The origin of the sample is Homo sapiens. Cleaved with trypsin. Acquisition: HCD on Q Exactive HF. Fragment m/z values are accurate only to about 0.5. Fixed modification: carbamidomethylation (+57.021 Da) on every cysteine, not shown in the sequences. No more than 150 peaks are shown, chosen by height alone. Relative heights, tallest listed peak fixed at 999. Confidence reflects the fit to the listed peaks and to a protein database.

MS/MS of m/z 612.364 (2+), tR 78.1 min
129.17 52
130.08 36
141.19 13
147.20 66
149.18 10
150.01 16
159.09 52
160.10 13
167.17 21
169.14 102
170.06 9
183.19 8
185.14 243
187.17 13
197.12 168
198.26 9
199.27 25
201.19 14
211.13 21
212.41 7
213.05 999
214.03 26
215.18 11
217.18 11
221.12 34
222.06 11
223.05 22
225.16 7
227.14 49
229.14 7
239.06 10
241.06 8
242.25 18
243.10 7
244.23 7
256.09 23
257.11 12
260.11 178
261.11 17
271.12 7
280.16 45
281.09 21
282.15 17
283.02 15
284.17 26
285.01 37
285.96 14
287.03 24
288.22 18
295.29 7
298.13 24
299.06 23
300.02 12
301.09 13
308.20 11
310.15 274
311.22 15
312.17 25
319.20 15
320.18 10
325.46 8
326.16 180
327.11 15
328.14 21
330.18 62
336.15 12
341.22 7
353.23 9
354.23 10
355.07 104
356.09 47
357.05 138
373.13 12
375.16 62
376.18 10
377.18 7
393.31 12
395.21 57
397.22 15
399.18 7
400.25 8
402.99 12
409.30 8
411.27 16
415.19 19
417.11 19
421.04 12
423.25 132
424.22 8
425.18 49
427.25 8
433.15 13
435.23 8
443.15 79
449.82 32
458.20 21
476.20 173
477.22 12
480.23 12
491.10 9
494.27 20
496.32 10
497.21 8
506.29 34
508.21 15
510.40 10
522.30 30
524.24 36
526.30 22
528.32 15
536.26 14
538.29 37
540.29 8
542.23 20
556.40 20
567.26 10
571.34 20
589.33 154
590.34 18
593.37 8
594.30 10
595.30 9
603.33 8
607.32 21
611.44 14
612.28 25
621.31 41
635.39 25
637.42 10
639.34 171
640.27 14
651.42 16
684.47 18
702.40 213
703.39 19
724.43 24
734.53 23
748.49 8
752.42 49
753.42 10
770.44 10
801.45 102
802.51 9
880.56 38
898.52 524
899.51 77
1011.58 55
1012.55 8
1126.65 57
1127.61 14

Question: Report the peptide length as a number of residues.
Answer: It has 11 residues.

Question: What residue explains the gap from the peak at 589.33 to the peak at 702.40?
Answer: The match is leucine or isoleucine (L/I): gap 113.07, residue mass 113.08.

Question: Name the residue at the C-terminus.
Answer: K = lysine.

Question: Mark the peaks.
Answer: 147.20 is y1 +K, 260.11 is y2 +L, 375.16 is y3 +D, 476.20 is y4 +T, 589.33 is y5 +L, 702.40 is y6 +L, 801.45 is y7 +V, 898.52 is y8 +P, 449.82 is y8++, 1011.58 is y9 +L, 506.29 is y9++, 1126.65 is y10 +D, 213.05 is b2 +PD, 326.16 is b3 +L, 423.25 is b4 +P, 522.30 is b5 +V, 635.39 is b6 +L, 458.20 is y4-H2O, 880.56 is y8-H2O, 185.14 is a2, 298.13 is a3, 395.21 is a4, 494.27 is a5, 607.32 is a6, 376.18 is y3 isotope, 424.22 is b4 isotope, 477.22 is y4 isotope, 590.34 is y5 isotope, 703.39 is y6 isotope, 802.51 is y7 isotope, 899.51 is y8 isotope, 1012.55 is y9 isotope, 1127.61 is y10 isotope

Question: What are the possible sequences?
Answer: PDLPVLLTDLK - 99%

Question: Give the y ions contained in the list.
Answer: y1, y2, y3, y4, y5, y6, y7, y8, y9 and y10.

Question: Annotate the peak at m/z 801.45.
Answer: At m/z 801.45: y7, corresponding to the last 7 residues (VLLTDLK), charge 1+.

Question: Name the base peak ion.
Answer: The identity of the m/z 213.05 peak is b2: the first 2 residues (PD), charge 1+.

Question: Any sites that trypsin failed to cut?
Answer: No, none.